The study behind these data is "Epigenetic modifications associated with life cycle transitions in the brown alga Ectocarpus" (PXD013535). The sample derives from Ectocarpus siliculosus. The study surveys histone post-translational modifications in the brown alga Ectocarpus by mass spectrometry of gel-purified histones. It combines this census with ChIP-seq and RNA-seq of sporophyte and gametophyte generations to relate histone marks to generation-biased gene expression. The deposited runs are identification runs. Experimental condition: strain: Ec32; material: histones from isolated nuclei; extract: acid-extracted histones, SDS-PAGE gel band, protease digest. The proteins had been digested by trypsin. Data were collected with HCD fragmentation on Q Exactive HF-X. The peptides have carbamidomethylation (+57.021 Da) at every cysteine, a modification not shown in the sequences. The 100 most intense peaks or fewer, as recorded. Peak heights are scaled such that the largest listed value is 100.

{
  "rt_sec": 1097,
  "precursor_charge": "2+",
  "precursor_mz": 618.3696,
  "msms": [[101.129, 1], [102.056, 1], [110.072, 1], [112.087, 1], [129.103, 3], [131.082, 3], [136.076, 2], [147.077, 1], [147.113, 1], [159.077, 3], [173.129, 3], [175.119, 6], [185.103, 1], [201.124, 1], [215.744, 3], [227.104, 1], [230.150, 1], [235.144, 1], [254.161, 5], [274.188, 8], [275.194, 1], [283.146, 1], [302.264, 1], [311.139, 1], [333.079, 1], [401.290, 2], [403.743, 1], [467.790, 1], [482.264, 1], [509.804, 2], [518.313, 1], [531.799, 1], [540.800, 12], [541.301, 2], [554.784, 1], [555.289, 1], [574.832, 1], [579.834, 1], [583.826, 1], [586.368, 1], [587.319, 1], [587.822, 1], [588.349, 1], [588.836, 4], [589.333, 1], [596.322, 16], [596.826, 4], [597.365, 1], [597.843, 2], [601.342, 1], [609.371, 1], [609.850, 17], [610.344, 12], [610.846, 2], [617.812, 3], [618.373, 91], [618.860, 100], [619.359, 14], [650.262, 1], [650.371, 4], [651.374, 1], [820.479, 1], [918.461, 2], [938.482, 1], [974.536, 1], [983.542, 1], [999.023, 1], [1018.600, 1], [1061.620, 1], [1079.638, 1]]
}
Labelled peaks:
175.119 → y1 +R
650.371 → y5
403.743 → y6++ +R
467.790 → y7++ +K
518.313 → y8++ +T
201.124 → b2 +TV
586.368 → b5 +TKR
820.479 → b7 +PH
1061.620 → b9 +IQ
1018.600 → y8-NH3
509.804 → y8-NH3++
173.129 → a2
609.371 → prec-H2O++
618.373 → prec++
110.072 → imm. H
112.087 → imm. R-NH3
651.374 → y5 isotope
Candidate peptides:
1) TVTKRPHIQR (99%)
Modifications: none
Molecular formula: C53H94N20O14
Intensity explained: 32%
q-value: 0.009
Residues whose order the peaks leave open: T1-V2, P6-H7, I8-Q9